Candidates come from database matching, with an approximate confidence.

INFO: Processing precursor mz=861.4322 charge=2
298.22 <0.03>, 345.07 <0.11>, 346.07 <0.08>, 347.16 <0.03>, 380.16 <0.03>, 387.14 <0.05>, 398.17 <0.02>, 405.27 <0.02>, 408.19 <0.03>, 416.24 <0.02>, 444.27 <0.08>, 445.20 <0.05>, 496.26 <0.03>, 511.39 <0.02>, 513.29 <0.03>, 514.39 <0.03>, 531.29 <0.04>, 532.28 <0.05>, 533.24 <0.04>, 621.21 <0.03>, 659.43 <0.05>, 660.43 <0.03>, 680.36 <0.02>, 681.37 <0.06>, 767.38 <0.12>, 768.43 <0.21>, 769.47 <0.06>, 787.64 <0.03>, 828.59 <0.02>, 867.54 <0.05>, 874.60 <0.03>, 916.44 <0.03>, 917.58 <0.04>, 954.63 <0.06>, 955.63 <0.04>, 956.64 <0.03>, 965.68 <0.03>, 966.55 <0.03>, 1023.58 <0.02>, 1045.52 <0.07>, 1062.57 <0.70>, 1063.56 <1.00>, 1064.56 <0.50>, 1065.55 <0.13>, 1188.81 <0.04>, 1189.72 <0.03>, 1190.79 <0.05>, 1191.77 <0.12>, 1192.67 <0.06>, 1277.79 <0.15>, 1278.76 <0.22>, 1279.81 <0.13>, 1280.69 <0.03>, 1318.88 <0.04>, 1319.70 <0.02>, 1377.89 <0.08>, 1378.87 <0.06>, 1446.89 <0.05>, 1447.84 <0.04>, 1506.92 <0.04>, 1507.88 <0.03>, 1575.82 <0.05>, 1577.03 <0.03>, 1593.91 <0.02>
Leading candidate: SQEVSKPVVSFEQ[Deamidated]EK
P(correct): 0.85
Calculated monoisotopic mass: 1720.8519 Da
Explained intensity: 62%
Cleavages seen: 12 of 14
Organism: Rattus norvegicus
Measured neutral mass: 1720.850 Da
Fragment ions: y9 = 1063.56, y9 M+1 = 1064.56, y11 = 1278.76, y6 = 768.43, y11 M+1 = 1279.81, y10 = 1191.77, b3 = 345.07, y12 = 1377.89, b4 = 444.27, y9-H2O = 1045.52, y5 = 681.37, y12 M+1 = 1378.87, y10 M+1 = 1192.67, y6 M+1 = 769.47, b9 = 954.63, y7 = 867.54, b14 = 1575.82, b13 = 1446.89, b6 = 659.43, b5 = 531.29, b13 M+1 = 1447.84, b9 M+1 = 955.63, y13 = 1506.92, b11 = 1188.81, y13 M+1 = 1507.88, b5-H2O = 513.29, b11 M+1 = 1189.72, b10-H2O = 1023.58, a4 = 416.24, y3 = 405.27

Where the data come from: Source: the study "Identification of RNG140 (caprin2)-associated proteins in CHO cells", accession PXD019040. Source species: Rattus norvegicus. The study looks for proteins that associate with the RNA-binding protein RNG140 (caprin2), which is involved in translational regulation. CHO cells stably expressing GFP or RNG140-GFP were immunoprecipitated with anti-GFP, and the co-precipitated proteins were identified by mass spectrometry. The peptides come from proteins digested with trypsin. Recorded on LTQ Orbitrap Elite. Expect fragment mass errors of up to 0.5 m/z.